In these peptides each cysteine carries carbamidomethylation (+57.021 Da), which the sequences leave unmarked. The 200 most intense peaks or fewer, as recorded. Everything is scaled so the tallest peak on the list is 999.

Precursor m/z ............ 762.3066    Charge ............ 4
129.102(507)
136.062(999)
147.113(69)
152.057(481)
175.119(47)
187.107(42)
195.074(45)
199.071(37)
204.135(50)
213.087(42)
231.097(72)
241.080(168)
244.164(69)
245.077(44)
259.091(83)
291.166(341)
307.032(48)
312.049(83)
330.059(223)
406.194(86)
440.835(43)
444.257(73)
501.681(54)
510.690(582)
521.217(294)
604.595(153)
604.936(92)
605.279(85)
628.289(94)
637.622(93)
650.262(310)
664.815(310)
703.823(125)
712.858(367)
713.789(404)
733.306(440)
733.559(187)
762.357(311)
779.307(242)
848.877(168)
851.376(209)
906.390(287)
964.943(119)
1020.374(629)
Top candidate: EEEDKDDEEKPKIEDVGS[+79.9663]DEEDDSGK (confidence 0.90)
Modified residues: phosphorylation on S18
Monoisotopic mass: 3045.1983 Da
Mass error: -0.3 ppm
Cleavages seen: 9 of 25
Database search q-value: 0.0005
Protein's organism: Homo sapiens
Observed mass: 3045.197 Da
Residues whose order the peaks leave open: E3-V16, G17-D19
Matched peaks: [(129.102, "y(1)-H2O"), (147.113, "y(1)"), (187.107, "y(2)-NH3"), (204.135, "y(2)"), (231.097, "a(2)"), (241.080, "b(2)-H2O"), (245.077, "internal ED"), (259.091, "b(2)"), (291.166, "y(3)"), (406.194, "y(4)"), (510.690, "y(10)-H3PO4 2+"), (521.217, "y(5)"), (650.262, "y(6)"), (779.307, "y(7)"), (848.877, "b(14)-H2O 2+"), (851.376, "y(16)-H3PO4 2+"), (906.390, "b(15)-H2O 2+"), (964.943, "b(16) 2+"), (1020.374, "y(10)-H3PO4")]

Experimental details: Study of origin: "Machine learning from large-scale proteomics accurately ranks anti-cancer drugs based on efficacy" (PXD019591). This one is from Homo sapiens. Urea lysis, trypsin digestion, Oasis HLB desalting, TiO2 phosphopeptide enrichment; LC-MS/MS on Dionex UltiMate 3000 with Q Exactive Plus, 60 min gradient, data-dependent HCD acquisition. Sample conditions: material: cancer cell line. Proteolysis: trypsin. Mass spectrometer used: Q Exactive Plus.